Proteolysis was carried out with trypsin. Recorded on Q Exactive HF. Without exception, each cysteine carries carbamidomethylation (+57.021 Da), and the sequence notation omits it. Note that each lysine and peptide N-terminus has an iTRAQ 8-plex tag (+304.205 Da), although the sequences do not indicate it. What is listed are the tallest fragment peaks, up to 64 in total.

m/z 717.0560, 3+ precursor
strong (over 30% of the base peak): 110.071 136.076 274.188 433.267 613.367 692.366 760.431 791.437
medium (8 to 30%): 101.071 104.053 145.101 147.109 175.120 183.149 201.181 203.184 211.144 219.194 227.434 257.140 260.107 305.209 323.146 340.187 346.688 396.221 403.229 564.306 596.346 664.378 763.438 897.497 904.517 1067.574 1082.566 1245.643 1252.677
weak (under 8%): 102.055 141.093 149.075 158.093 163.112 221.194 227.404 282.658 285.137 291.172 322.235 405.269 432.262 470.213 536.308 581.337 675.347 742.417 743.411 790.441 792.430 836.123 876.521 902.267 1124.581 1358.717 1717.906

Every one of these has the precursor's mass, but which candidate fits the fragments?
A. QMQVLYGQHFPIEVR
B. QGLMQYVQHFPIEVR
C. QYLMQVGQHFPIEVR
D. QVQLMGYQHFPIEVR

QMQVLYGQHFPIEVR, listed as A. Matched b and y ions per candidate: 16 for A, 8 for B, 11 for C and 10 for D.

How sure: 99%
Fragment annotation:
imm(Q)	101.071
imm(E)	102.055
imm(M)	104.053
imm(H)	110.071
imm(Y)	136.076
y1-NH3	158.093
y1	175.120
internal PI-CO	183.149
internal PI	211.144
internal MQ	260.107
y2	274.188
internal GQH	323.146
internal PIE	340.187
y3	403.229
a1	405.269
b1	433.267
internal GQHF	470.213
a2	536.308
b2	564.306
y5-NH3	596.346
y5	613.367
a3	664.378
b3-NH3	675.347
b3	692.366
y6-H2O	742.417
y6-NH3	743.411
y6	760.431
a4	763.438
b4	791.437
a5	876.521
y7	897.497
b5	904.517
b6	1067.574
y9	1082.566
y10	1245.643
b8	1252.677
y11	1358.717